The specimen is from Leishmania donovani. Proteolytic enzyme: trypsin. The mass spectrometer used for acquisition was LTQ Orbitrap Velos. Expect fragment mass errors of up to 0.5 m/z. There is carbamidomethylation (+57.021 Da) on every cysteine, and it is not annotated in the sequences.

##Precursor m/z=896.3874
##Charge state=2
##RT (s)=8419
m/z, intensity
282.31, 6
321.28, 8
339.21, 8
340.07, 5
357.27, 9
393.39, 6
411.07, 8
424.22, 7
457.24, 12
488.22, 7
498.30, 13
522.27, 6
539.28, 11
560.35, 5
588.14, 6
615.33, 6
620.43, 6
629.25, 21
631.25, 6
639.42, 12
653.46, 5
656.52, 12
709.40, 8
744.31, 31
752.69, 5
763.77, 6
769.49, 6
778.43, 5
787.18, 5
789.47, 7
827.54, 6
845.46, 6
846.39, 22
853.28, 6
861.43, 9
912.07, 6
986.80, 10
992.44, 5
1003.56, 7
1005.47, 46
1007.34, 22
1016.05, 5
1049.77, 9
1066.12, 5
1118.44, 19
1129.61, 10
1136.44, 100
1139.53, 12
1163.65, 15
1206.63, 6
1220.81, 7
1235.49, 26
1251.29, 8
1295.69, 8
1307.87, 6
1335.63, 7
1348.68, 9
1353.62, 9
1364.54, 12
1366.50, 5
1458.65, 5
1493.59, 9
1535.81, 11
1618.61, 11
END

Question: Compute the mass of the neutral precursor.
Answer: Computed: 1790.760 Da. Method: (m/z − 1.00728) × 2.

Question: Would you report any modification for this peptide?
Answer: No modification to report.

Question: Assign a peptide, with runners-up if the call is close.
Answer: VTVEQVMCTDMYCR
Match probability: 99%
Alternative assignments: n/a

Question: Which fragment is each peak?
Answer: 498.30 y3+, 629.25 y4+, 744.31 y5+, 845.46 y6+, 1005.47 y7+, 1136.44 y8+, 1235.49 y9+, 656.52 b6+, 1163.65 b10+, 1118.44 y8-H2O+, 282.31 b3-H2O+, 539.28 b5-H2O+, 639.42 b6-NH3+, 769.49 b7-H2O+